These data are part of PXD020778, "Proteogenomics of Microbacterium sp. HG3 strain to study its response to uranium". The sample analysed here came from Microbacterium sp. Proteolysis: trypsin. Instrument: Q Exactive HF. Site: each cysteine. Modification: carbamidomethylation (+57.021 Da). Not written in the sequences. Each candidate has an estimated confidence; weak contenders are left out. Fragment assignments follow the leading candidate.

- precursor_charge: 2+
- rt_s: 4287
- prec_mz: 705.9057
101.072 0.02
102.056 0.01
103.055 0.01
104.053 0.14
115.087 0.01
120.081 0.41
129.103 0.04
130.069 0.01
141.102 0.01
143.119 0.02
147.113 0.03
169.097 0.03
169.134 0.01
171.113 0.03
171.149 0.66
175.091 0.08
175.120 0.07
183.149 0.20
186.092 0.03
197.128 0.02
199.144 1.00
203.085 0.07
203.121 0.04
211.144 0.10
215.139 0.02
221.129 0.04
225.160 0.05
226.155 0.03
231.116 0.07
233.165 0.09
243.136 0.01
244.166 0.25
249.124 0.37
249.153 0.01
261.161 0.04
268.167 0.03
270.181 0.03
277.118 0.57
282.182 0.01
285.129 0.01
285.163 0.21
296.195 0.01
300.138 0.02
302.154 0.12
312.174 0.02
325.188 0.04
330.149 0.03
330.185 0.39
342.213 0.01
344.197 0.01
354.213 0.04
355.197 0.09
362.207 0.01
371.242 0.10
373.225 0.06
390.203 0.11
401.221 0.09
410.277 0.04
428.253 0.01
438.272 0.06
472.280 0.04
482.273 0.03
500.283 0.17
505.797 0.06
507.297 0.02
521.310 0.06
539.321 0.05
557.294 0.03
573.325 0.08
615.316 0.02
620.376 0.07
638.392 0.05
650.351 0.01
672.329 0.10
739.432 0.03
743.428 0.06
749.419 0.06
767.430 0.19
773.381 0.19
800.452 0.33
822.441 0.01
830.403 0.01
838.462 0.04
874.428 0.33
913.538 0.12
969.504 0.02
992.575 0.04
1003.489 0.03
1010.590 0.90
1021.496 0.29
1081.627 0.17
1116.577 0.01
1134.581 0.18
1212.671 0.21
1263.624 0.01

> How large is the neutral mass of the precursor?
It comes to 1409.797 Da, via (m/z − 1.00728) × 2.

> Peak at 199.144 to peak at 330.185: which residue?
Observed 131.041, residue mass 131.040, matched to methionine (M).

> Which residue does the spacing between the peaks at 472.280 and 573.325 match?
The match is threonine (T): gap 101.045, residue mass 101.048.

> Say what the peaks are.
147.113 [y1 +K], 244.166 [y2 +P], 472.280 [y4 +VE], 573.325 [y5 +T], 743.428 [y7 +GL], 800.452 [y8 +G], 913.538 [y9 +L], 1010.590 [y10 +P], 505.797 [y10++], 1081.627 [y11 +A], 1212.671 [y12 +M], 199.144 [b2 +VV], 330.185 [b3 +M], 401.221 [b4 +A], 129.103 [y1-H2O], 226.155 [y2-H2O], 355.197 [y3-H2O], 992.575 [y10-H2O], 312.174 [b3-H2O], 171.149 [a2], 373.225 [a4], 141.102 [int. AP-CO], 143.119 [int. LG-CO], 169.097 [int. AP], 171.113 [int. LG], 175.091 [int. MA-CO], 183.149 [int. PL-CO], 197.128 [int. LT-H2O], 203.085 [int. MA], 203.121 [int. VM-CO], 211.144 [int. PL], 215.139 [int. LT], 231.116 [int. VM], 268.167 [int. PLG], 282.182 [int. APL], 300.138 [int. MAP], 302.154 [int. VMA], 325.188 [int. PLGG], 438.272 [int. PLGGL], 539.321 [int. PLGGLT], 102.056 [immonium E], 104.053 [immonium M]

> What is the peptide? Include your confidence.
VVMAPLGGLTVEPK - 0.99

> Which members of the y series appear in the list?
y1, y2, y4, y5, y7, y8, y9, y10, y11 and y12.

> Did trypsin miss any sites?
None present.

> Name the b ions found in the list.
b2, b3 and b4.

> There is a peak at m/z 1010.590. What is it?
At m/z 1010.590 the ion is y10, which denotes the last 10 residues (PLGGLTVEPK), charge 1+.